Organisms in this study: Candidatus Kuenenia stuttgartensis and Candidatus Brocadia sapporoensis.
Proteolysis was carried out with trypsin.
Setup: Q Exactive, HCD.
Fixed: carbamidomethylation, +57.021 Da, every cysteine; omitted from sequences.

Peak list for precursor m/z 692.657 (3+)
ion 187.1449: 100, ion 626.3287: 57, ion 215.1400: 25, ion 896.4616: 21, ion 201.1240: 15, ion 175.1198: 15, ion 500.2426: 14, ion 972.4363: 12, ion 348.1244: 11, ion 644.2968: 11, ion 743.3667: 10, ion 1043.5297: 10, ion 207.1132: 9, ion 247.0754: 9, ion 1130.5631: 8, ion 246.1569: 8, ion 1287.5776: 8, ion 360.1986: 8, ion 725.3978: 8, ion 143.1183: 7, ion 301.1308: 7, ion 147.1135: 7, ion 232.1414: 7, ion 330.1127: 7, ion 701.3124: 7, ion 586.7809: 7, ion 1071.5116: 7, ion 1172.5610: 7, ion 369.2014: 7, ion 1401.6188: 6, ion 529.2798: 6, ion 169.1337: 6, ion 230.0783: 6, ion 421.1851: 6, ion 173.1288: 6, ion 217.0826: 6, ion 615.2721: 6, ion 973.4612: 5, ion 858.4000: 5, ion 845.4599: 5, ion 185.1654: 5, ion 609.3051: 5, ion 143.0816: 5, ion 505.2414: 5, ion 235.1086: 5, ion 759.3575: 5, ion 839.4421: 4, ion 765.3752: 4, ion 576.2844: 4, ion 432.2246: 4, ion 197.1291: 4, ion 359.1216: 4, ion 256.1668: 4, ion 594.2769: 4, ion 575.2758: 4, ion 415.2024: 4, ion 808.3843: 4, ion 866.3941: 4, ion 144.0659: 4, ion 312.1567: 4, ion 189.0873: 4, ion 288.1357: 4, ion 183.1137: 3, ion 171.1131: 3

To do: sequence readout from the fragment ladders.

The 3+ precursor ion, m/z 692.657, has neutral mass 2074.949 Da.

The y-ion series, read from the C-terminus, with a start of 19.018 (water plus a proton):
y1 175.1198: +156.1020 = R
y2 232.1414: +57.0216 = G
y3 369.2014: +137.0600 = H
y4 500.2426: +131.0412 = M
y5 615.2721: +115.0295 = D
y6 743.3667: +128.0946 = K
y7 858.4000: +115.0333 = D
y8 972.4363: +114.0363 = N
y9 1071.5116: +99.0753 = V
y10 1172.5610: +101.0494 = T
y11 1287.5776: +115.0166 = a mass that would fit D
y12 1401.6188: +114.0412 = N
Delta (MH+ - last y): 674.34 = a gap, not read here

So far the sequence reads <674.34>N<115.0166>TVNDKDMHGR, with masses in place of the unread parts.

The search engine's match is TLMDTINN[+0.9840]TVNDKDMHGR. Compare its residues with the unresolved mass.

674.34 Da is TLMDTI, whose residues add up to 674.331.
115.0166 Da is N[+0.9840], whose residues add up to 115.027.
Its calculated mass is 2074.941 Da, and the precursor gives 2074.949.

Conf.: 0.98
Marked peaks: 173.1288 = internal TV-CO, 175.1198 = y1, 183.1137 = internal TV-H2O, 187.1449 = a2, 189.0873 = internal DT-CO, 197.1291 = b2-H2O, 201.1240 = internal TV, 215.1400 = b2, 217.0826 = internal DT, 230.0783 = internal NN[+0.9840], 232.1414 = y2, 247.0754 = internal MD, 330.1127 = internal MDT-H2O, 348.1244 = internal MDT, 369.2014 = y3, 421.1851 = y7-NH3++, 500.2426 = y4, 586.7809 = y10++, 615.2721 = y5, 644.2968 = y11++, 701.3124 = y12++, 743.3667 = y6, 808.3843 = y14++, 858.4000 = y7, 972.4363 = y8, 1071.5116 = y9, 1172.5610 = y10, 1287.5776 = y11, 1401.6188 = y12